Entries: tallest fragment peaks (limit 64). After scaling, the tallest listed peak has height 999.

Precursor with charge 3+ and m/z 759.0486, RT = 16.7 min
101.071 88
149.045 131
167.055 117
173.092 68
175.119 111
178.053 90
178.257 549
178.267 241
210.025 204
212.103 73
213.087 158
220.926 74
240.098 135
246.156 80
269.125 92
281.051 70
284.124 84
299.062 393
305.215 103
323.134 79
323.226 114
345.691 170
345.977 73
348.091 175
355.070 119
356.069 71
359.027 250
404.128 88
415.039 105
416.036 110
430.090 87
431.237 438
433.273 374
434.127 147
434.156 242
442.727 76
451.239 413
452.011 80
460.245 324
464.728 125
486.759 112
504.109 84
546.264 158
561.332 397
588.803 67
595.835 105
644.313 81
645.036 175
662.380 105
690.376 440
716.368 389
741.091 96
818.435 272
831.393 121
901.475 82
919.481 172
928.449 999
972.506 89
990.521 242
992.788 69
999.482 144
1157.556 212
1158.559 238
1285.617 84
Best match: (tmtpro)-QQEQTAQGTAPDAVDQQR
Probability correct: 99%
Mods: a TMTpro tag on the N-terminus | Calculated monoisotopic mass: 2274.1161 Da | Share of listed intensity explained: 50% | Bond coverage: 14 of 17 | Neutral mass: 2274.124 Da | Stretches of unproven order: G8-T9, A13-V14
Peaks accounted for:
imm(Q): 101.07
int. TA: 173.09
y1: 175.12
int. PD: 213.09
int. APD: 284.12
intact tag: 305.22
y3: 431.24
b1: 433.27
y8++: 464.73
y4: 546.26
b2: 561.33
a3: 662.38
b3: 690.38
y6: 716.37
b4: 818.44
y7: 831.39
b5-H2O: 901.48
b5: 919.48
y8: 928.45
b6-H2O: 972.51
b6: 990.52
y9: 999.48
y11: 1157.56
y11 13C: 1158.56
y12: 1285.62

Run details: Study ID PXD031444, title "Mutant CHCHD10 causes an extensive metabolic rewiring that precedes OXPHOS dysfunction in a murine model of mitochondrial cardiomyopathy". This sample is of Mus musculus origin. The sample: material: heart. The enzyme used for digestion was trypsin. Spectra from Orbitrap Fusion Lumos, fragmentation method HCD.